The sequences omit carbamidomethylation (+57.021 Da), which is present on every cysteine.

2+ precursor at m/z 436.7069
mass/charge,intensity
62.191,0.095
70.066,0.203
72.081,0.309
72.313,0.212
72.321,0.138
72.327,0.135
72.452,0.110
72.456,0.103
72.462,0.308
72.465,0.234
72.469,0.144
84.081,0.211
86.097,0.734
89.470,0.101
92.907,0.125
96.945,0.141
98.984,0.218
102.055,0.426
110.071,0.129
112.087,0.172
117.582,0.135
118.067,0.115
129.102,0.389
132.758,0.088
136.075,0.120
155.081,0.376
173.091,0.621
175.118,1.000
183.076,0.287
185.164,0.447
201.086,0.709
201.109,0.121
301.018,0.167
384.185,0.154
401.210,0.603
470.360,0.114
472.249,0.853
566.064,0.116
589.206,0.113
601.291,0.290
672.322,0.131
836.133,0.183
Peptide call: EAAEAPER (99%)
PTMs: none; Elemental formula: C35H57N11O15; Theoretical neutral mass: 871.4036 Da; Error: -4.9 ppm; Cleavages seen: 5 of 7; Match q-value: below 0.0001; Source protein: Bifunctional uridylyltransferase/uridylyl-removing enzyme (glnD, A0A0K2GAR8); Position in protein: 617-624; Species: Nitrospira moscoviensis; Precursor neutral mass: 871.399 Da
Peak annotations:
* 175.118 = y1+
* 401.210 = y3+
* 472.249 = y4+
* 601.291 = y5+
* 672.322 = y6+
* 201.086 = b2+
* 384.185 = y3-NH3+
* 183.076 = b2-H2O+
* 102.055 = a1+
* 173.091 = a2+
* 70.066 = immonium P
* 112.087 = immonium R-NH3

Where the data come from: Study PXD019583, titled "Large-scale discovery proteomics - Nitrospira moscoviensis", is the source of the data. The sample was obtained from Nitrospira moscoviensis. Recorded for this sample: run type: fraction series; strain: M-1; genome: NZ_CP011801.1; material: cells; medium: NOB mineral salts medium with nitrite; setting: membrane bioreactor, steady state; extract: soluble protein fraction, high pH reversed-phase fractionated; fraction: high pH fraction 8. The peptides come from proteins digested with trypsin. The mass spectrometer was Q Exactive.